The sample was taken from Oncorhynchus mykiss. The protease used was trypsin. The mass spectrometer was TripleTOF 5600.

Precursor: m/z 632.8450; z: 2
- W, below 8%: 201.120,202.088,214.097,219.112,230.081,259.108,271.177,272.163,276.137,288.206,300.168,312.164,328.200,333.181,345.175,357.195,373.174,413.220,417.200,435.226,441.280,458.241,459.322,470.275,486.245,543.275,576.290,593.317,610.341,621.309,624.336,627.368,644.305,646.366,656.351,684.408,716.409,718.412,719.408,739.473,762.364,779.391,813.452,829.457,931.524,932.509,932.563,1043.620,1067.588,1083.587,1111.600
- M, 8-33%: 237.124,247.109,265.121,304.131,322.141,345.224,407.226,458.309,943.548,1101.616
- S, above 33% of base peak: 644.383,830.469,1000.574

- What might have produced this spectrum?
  {"YTGLWWIGLR": 0.99}

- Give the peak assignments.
  a2 237.124, b2-H2O 247.109, b2 265.121, y2-NH3 271.177, TGL internal 272.163, y2 288.206, b3-H2O 304.131, b3 322.141, y3-NH3 328.200, y3 345.224, GLW internal 357.195, y6-NH3++ 407.226, b4 435.226, y4-NH3 441.280, TGLW internal 458.241, y4 458.309, WIGL internal 470.275, GLWW internal 543.275, b5 621.309, precursor-NH3++ 624.336, y5-NH3 627.368, y5 644.383, y6-NH3 813.452, y6 830.469, y7 943.548, y8 1000.574, y9 1101.616

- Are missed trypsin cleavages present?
  Zero missed sites.

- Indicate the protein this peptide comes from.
  C-type lectin domain-containing protein (GSONMT00026718001, A0A060YM22), residues 41 to 50.

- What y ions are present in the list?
  y2, y3, y4, y5, y6, y7, y8 and y9.

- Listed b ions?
  b2, b3, b4 and b5.